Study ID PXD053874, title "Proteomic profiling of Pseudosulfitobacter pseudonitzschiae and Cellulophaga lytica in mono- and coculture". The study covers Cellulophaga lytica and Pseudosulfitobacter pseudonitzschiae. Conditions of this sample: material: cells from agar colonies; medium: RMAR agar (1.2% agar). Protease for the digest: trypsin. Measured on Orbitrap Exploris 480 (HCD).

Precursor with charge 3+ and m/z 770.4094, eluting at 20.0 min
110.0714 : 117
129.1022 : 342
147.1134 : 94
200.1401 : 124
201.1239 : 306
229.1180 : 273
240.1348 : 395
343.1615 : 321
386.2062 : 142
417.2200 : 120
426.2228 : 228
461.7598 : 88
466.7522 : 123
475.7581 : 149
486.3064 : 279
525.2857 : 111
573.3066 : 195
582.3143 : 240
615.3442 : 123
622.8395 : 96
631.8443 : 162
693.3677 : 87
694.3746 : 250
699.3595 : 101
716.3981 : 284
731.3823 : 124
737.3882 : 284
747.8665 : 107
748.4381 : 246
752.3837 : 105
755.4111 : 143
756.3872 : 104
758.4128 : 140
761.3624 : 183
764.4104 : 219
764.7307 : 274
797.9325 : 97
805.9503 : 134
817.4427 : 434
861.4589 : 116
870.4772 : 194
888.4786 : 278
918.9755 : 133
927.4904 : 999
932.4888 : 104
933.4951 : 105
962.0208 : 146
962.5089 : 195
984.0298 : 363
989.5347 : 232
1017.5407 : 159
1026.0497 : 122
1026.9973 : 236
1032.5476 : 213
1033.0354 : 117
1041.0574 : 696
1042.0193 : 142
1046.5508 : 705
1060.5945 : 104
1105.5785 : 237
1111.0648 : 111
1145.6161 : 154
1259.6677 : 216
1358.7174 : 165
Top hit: VENINEDGHKIVLSREESLK
Estimated confidence: firm, 99%
Modified residues: none | Error: +1.8 ppm | Intensity explained: 44% | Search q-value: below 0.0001 | Source protein: Cytochrome c oxidase subunit III (Celly_1884, F0RCL0) | Location: 216-235 | Protein's organism: Cellulophaga lytica | Precursor neutral mass: 2308.206 Da | Order not shown by the fragments: G8-I11, V12-L13, S14-L19
Identified fragments: 110.0714 = H immonium, 129.1022 = y1-H2O, 147.1134 = y1, 201.1239 = a2, 229.1180 = b2, 343.1615 = b3, 694.3746 = y18(3+), 731.3823 = b13(2+), 737.3882 = y19(3+), 748.4381 = y13(2+), 764.4104 = prec-H2O(3+), 764.7307 = prec-NH3(3+), 805.9503 = y14(2+), 861.4589 = y15-H2O(2+), 870.4772 = y15(2+), 918.9755 = y16-NH3(2+), 927.4904 = y16(2+), 984.0298 = y17(2+), 1032.5476 = y18-NH3(2+), 1041.0574 = y18(2+), 1060.5945 = y9, 1105.5785 = y19(2+)
Probably mixed in: EKQGATVHVVNVGTATTEPTIR, 3+, precursor 770.08. Ions: 386.2062 = b3, 486.3064 = y4, 615.3442 = y5, 716.3981 = y6, 817.4427 = y7, 888.4786 = y8, 989.5347 = y9, 1046.5508 = y10, 1145.6161 = y11, 1259.6677 = y12